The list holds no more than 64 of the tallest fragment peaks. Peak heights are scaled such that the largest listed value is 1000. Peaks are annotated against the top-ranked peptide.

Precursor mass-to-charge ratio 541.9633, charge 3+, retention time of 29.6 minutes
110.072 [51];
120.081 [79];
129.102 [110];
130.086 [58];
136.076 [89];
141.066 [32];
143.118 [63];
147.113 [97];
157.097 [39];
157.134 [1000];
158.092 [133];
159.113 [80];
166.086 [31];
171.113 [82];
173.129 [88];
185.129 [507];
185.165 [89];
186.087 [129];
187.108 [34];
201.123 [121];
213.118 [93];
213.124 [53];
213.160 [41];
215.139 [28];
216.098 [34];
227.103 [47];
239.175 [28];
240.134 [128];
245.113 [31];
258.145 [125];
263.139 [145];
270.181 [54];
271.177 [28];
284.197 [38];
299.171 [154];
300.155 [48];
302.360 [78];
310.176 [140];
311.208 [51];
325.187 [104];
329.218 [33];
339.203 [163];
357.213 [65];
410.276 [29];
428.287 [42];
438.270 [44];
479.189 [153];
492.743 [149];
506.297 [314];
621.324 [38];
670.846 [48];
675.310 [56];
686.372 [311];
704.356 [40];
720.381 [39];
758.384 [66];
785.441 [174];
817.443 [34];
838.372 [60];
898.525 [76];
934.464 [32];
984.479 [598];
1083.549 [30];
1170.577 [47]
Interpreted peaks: 110.072 -> immonium H, 129.102 -> y1-H2O, 130.086 -> y1-NH3, 136.076 -> immonium Y, 143.118 -> internal-GL-CO, 147.113 -> y1, 157.097 -> internal-VG, 157.134 -> a2, 159.113 -> internal-SV-CO, 171.113 -> internal-GL, 173.129 -> internal-LS-CO, 185.129 -> b2, 185.165 -> internal-IV-CO, 187.108 -> internal-SV, 201.123 -> internal-LS, 213.160 -> internal-IV, 227.103 -> internal-PE, 240.134 -> internal-GLS-H2O, 258.145 -> internal-GLS, 263.139 -> internal-VY, 270.181 -> internal-IVG, 284.197 -> b3, 310.176 -> y2, 357.213 -> internal-VGLS, 479.189 -> internal-PEHD, 492.743 -> y8(2+), 506.297 -> y4, 621.324 -> y5, 670.846 -> y12(2+), 675.310 -> internal-PEHDPV, 720.381 -> y13(2+), 758.384 -> y6, 984.479 -> y8, 1083.549 -> y9, 1170.577 -> y10
Peptide call: AIVGLSVPEHDPVYK
Probability correct: 99%
Chemical formula: C75H118N18O22; Calculated mass: 1622.8668 Da; Precursor mass error: +0.8 ppm; Backbone bonds with an ion: 10 of 14; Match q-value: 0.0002; Protein match: ATP-dependent zinc metalloprotease FtsH (ftsH, A0AAN5T7W4); Protein positions: 423-437; Species: Legionella pneumophila; Termini: one end was not made by the enzyme; Order not fixed by the main ion series: A1-I2, G4-L5, P8-E9, P12-V13

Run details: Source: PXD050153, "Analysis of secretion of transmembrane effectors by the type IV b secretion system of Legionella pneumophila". Species sampled: Legionella pneumophila. For digestion, trypsin was used. The mass spectrometer used was Q Exactive, with HCD as the fragmentation method.